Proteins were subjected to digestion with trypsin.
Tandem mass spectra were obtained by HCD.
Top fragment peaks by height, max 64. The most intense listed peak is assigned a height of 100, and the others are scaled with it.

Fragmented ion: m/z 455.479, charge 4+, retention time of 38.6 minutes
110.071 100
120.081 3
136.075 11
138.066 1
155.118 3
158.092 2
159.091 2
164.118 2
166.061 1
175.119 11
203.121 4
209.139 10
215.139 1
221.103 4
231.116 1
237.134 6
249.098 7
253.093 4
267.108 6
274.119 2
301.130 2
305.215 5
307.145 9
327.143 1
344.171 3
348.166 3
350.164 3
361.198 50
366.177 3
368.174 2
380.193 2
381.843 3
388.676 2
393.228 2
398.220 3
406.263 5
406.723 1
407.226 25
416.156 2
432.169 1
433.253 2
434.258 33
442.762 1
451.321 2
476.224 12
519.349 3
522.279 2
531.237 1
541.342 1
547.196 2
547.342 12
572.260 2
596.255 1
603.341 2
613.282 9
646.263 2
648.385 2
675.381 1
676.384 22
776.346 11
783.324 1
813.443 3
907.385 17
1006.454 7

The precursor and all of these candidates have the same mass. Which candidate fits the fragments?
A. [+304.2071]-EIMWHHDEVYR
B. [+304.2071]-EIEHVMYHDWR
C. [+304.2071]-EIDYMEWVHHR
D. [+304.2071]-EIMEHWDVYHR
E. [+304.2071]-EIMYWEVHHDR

The answer is B. Match counts for b and y ions: 4 for A, 17 for B, 3 for C, 3 for D and 3 for E.

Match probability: 99%
What each peak is:
- imm H, 110.071
- y2, 361.198
- b1, 434.258
- b4(2+), 407.226
- b3, 676.384
- y6, 907.385
- y3, 476.224
- b2, 547.342
- y5, 776.346
- y1, 175.119
- imm Y, 136.075
- HV-28 internal, 209.139
- y4(2+), 307.145
- y4, 613.282
- y7, 1006.454
- EH-18 internal, 249.098
- EH internal, 267.108
- HV internal, 237.134
- whole tag, 305.215
- a1, 406.263
- HD internal, 253.093
- VM-28 internal, 203.121
- y2-17, 344.171
- b4-18(2+), 398.220
- a2, 519.349
- y8(3+), 381.843
- b4, 813.443
- EHV internal, 366.177
- EHV-18 internal, 348.166
- MYHD internal, 547.196
- b6(2+), 522.279
- a3, 648.385
- imm W, 159.091
- YHD internal, 416.156
- y1-17, 158.092
- YH internal, 301.130
- y5(2+), 388.676
- y8(2+), 572.260
- IEH internal, 380.193
- HVM internal, 368.174
- VM internal, 231.116
- HVMY internal, 531.237
- y4-17, 596.255
- MYH internal, 432.169